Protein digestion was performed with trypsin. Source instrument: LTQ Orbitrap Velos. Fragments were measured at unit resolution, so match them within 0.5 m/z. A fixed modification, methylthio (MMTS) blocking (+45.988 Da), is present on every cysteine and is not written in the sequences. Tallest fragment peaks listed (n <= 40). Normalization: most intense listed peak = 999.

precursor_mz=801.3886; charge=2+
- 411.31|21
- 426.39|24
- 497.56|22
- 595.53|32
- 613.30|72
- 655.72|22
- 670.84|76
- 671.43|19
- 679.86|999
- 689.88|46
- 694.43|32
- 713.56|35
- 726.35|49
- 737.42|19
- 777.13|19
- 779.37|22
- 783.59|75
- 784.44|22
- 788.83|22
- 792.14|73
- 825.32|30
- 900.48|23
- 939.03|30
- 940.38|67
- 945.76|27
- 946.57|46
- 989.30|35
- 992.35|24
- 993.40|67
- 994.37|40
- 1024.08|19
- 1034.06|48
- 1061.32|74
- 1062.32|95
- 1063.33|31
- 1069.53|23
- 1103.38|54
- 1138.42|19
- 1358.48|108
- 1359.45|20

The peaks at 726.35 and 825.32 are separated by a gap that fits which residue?
Between the peaks lies a gap of 98.97, matching valine (V), for which the residue mass is 99.07.

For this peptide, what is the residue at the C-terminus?
R = arginine.

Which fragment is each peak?
y4 = 613.30, y5 +I = 726.35, y6 +V = 825.32, y7 +D = 940.38, y8 +Y = 1103.38, y11 +PGT = 1358.48, y11 2+ = 679.86, b7 = 777.13, b9 +VI = 989.30, y11 isotope = 1359.45

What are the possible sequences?
DQPGTYDVIYQFR - good

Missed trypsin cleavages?
There are none.

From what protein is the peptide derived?
alpha-glucosidase (BEMITA_LOCUS5480, A0A9P0CDN9), residues 263 to 275.